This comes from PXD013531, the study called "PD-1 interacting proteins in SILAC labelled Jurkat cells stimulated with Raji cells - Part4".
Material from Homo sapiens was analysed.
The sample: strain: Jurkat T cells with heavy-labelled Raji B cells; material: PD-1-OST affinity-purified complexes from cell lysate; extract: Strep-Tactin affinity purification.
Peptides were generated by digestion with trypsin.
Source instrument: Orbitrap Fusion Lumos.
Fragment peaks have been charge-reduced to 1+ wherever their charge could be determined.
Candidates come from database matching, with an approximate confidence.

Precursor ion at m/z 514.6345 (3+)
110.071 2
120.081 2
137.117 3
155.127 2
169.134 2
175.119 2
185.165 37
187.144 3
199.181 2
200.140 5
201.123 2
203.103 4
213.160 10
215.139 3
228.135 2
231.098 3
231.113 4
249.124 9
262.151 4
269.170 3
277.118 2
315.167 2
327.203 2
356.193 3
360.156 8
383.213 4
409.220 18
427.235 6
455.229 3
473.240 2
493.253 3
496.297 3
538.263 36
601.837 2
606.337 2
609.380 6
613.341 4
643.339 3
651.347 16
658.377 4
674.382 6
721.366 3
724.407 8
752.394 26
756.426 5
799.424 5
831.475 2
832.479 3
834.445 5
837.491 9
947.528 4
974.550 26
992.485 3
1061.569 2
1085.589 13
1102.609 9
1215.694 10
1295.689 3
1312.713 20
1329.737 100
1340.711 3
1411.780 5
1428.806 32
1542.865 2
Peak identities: 155.127 [y1]; 269.170 [y2]; 383.213 [y3]; 496.297 [y4]; 609.380 [y5]; 724.407 [y6]; 837.491 [y7]; 974.550 [y8]; 1102.609 [y9]; 1215.694 [y10]; 1329.737 [y11]; 1428.806 [y12]; 213.160 [b2]; 327.203 [b3]; 137.117 [y1-H2O]; 1085.589 [y9-NH3]; 1312.713 [y11-NH3]; 1411.780 [y12-NH3]; 185.165 [a2]; 200.140 [int NL-CO]; 228.135 [int NL]; 356.193 [int NLQ]; 493.253 [int NLQH]; 110.071 [imm. H]
Possible sequences:
1. LVNLQHLDLLNNK[Label:13C(6)15N(2)]: 99%
Intensity explained: 59%
Bond coverage: 12 of 12
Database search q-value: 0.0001
Taxon: Homo sapiens
Observed mass: 1540.882 Da